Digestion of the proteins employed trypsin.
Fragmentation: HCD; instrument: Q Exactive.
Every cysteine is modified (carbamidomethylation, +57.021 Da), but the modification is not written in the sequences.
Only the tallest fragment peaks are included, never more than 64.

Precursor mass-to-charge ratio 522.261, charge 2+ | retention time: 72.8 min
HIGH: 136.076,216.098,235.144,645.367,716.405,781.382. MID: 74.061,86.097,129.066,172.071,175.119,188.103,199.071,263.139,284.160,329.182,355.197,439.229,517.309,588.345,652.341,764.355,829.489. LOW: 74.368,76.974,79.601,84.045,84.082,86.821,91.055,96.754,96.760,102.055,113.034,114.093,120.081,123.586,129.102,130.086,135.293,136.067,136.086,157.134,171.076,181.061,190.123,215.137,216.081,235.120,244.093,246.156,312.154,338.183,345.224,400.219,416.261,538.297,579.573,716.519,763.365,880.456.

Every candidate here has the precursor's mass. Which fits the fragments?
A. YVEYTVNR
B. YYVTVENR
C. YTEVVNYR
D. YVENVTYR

Answer: D
Tally of matched b and y ions: 5 for A, 2 for B, 3 for C and 8 for D.

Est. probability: 0.99
Annotation:
imm(T): 74.061
imm(E-H2O): 84.045
imm(E): 102.055
imm(Y): 136.076
y(1): 175.119
a(2): 235.144
b(2): 263.139
y(2): 338.183
y(3): 439.229
y(4): 538.297
y(5): 652.341
y(6)-NH3: 764.355
y(6): 781.382
y(7): 880.456